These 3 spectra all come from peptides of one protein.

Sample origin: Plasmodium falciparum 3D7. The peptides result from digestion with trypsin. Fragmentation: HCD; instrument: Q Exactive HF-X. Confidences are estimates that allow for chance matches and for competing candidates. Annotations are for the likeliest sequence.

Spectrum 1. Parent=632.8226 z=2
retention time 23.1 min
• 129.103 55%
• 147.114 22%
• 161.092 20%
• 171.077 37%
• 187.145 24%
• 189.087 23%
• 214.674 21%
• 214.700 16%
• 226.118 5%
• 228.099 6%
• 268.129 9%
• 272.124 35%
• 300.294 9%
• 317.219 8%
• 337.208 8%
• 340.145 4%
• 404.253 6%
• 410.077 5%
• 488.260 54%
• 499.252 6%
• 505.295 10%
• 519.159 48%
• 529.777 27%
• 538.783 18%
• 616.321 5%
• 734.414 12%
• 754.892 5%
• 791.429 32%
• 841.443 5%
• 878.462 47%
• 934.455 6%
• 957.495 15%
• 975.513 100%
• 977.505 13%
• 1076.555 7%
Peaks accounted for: y1 +K 147.114, y3 +GL 317.219, y4 +S 404.253, y5 +T 505.295, y7 +TQ 734.414, y8 +G 791.429, y9 +S 878.462, y10 +P 975.513, y10 2+ 488.260, y11 +T 1076.555, y11 2+ 538.783, b2 +TS 189.087, y1-H2O 129.103, y10-H2O 957.495, y11-H2O 2+ 529.777, b2-H2O 171.077, b3-H2O 272.124, a2 161.092
Putative peptide: TSTPSGTQTSGLK (confidence 99%)

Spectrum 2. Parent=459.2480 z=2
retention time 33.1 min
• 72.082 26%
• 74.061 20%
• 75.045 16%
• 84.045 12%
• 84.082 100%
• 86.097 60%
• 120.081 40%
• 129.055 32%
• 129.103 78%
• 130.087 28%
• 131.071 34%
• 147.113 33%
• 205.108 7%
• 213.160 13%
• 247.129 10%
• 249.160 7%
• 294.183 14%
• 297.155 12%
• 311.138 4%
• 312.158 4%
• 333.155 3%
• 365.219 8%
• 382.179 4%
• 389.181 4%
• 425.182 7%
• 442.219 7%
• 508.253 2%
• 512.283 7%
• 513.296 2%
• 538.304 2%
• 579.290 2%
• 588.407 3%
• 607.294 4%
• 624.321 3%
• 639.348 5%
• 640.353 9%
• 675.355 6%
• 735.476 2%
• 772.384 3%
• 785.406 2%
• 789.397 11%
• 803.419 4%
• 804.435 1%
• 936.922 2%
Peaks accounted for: y1 +K 147.113, y2 +F 294.183, y3 +A 365.219, y4 +F 512.283, y5 +Y 675.355, y6 +N 789.397, b5 624.321, y1-H2O 129.103, y1-NH3 130.087, b3-NH3 389.181, b5-NH3 607.294, int(YFA) 382.179, int(NYF) 425.182, imm. K-NH3 84.082, imm. F 120.081
Putative peptide: KNYFAFK (confidence 99%)

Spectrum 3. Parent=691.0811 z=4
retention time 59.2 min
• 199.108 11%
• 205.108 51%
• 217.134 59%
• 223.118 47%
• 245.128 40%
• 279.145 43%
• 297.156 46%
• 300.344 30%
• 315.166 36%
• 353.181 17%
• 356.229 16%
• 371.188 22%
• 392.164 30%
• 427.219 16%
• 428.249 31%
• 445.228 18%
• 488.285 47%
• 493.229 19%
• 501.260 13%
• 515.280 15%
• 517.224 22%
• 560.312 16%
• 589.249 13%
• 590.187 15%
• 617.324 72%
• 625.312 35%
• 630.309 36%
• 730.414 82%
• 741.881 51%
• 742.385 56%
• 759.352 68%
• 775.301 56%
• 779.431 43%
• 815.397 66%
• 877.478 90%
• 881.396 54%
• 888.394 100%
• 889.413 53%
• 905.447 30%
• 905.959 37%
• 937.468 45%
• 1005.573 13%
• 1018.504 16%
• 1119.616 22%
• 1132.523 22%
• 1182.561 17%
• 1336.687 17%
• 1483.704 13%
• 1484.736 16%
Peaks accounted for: y4 488.285, y5 +E 617.324, y6 +L 730.414, y7 +F 877.478, y8 +K 1005.573, y9 +N 1119.616, y9 2+ 560.312, y12 2+ +FSE 741.881, y13 2+ +M[+15.9949] 815.397, y15 2+ +PF 937.468, y15 3+ 625.312, b4 428.249, b5 +S 515.280, b6 +D 630.309, b7 +E 759.352, b8 +E 888.394, b9 2+ +P 493.229, b10 +F 1132.523, y3-H2O 356.229, int(PF-CO) 217.134, int(PF) 245.128, int(GKE-H2O) 297.156, int(GKE) 315.166, int(PFM[+15.9949]) 392.164, y12 2+ M+1 742.385
Putative peptide: IGKESDEEPFM[+15.9949]FSENKFLENQVK (confidence 99%)

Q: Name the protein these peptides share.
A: Rhoptry-associated protein 1 (PF3D7_1410400, Q8ILZ1).

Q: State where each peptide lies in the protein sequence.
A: TSTPSGTQTSGLK (131-143), IGKESDEEPFMFSENKFLENQVK (265-287), KNYFAFK (773-779).

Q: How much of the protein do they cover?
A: 43 of its 782 residues (5%).